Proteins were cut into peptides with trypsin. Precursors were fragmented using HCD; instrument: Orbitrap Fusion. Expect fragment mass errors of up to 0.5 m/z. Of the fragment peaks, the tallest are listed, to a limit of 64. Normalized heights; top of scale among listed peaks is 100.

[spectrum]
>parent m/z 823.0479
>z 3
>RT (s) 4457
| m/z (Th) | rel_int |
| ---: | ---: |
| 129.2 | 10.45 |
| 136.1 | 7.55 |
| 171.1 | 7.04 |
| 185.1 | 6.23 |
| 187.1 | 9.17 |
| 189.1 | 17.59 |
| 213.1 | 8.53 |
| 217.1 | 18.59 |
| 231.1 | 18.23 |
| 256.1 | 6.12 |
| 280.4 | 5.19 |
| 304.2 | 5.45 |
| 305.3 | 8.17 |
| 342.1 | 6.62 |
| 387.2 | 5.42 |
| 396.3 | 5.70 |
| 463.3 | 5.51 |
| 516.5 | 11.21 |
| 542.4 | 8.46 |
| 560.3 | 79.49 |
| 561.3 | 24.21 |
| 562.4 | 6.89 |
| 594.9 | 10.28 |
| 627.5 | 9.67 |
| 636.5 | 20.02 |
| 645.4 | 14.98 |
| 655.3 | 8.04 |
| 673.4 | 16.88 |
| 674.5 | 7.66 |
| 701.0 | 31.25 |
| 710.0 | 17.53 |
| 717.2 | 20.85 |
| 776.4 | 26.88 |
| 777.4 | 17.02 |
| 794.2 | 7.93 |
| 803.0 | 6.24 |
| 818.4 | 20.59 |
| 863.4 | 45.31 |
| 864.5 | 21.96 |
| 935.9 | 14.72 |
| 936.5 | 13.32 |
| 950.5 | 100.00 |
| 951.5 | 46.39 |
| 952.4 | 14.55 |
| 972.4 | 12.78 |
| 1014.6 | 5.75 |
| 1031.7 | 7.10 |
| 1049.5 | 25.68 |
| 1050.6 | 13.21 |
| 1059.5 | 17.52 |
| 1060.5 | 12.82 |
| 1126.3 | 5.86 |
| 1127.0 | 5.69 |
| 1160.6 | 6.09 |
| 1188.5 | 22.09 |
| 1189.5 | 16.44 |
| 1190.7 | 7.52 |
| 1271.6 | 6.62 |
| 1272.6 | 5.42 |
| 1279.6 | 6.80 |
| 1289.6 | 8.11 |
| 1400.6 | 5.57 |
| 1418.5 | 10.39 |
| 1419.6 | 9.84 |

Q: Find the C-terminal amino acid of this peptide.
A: Lysine [K].

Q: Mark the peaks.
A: 305.3: y3; 463.3: y5; 560.3: y6; 673.4: y7; 776.4: y8; 863.4: y9; 950.5: y10; 1049.5: y11; 1279.6: y13; 1126.3: y21^2+; 217.1: b2; 304.2: b3; 818.4: b7; 1059.5: b9; 1188.5: b10; 594.9: b10^2+; 1289.6: b11; 645.4: b11^2+; 1418.5: b12; 710.0: b12^2+; 803.0: b14^2+; 129.2: y1-H2O; 542.4: y6-H2O; 516.5: y11-H2O^2+; 387.2: b4-H2O; 1271.6: b11-H2O; 636.5: b11-H2O^2+; 1400.6: b12-H2O; 701.0: b12-H2O^2+; 189.1: a2; 561.3: y6 13C; 674.5: y7 13C; 777.4: y8 13C; 864.5: y9 13C; 951.5: y10 13C; 1050.6: y11 13C; 1060.5: b9 13C; 1189.5: b10 13C; 1419.6: b12 13C

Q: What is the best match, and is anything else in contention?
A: SESTFEHQLETEVSSCLPGTSAK
ID confidence: 99%

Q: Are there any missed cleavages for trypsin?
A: No missed cleavages.

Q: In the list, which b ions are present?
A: b2, b3, b7, b9, b10, b11, b12 and b14.